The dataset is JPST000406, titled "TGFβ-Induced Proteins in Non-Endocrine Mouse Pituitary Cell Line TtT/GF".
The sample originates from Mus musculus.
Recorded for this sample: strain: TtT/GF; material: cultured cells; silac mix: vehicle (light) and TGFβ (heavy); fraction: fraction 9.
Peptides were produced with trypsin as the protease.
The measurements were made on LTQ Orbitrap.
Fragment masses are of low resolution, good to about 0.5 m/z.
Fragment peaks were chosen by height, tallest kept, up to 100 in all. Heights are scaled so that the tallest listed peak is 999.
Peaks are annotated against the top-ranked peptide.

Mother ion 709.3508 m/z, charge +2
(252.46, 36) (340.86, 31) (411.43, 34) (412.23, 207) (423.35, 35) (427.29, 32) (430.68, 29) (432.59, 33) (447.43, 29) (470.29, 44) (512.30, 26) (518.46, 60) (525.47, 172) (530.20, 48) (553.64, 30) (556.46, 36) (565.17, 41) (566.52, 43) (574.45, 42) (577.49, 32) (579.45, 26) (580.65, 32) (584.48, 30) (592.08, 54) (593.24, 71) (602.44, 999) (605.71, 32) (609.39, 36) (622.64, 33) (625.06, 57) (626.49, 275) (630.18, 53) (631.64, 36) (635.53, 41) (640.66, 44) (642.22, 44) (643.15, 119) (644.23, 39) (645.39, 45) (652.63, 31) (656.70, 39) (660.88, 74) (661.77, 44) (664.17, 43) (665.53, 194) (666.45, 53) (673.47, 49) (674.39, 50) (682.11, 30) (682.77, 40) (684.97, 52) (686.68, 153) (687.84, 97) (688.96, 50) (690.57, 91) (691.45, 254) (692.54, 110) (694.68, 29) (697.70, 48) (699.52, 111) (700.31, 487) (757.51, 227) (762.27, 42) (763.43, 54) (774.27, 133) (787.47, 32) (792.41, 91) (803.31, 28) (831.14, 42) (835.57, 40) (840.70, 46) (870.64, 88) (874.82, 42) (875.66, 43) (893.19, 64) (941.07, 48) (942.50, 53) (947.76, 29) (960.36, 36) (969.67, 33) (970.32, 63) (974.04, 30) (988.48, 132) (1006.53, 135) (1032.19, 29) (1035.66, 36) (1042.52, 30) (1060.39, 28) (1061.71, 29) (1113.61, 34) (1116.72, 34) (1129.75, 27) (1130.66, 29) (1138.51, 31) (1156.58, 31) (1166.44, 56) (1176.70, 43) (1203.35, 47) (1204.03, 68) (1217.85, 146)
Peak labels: y3 = 412.23 | y4 = 525.47 | y5 = 626.49 | y6 = 757.51 | y7 = 870.64 | y9 = 1116.72 | y10 = 1217.85 | b7 = 792.41 | b9 = 1006.53 | b7-H2O = 774.27 | b9-H2O = 988.48 | precursor-H2O(2+) = 700.31
Peptide: TVTDMLMTIC(cam)AR(+6) [0.99]
Chemical formula: C51[13C]6H102N16O19S3
Theoretical neutral mass: 1416.6871 Da
Precursor mass error: -0.0 ppm
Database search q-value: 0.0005
Protein match: Talin-1 (Tln1, P26039)
Protein's organism: Mus musculus
Neutral mass: 1416.687 Da
Stretches of unproven order: T1-V2, D4-M5, C10-R12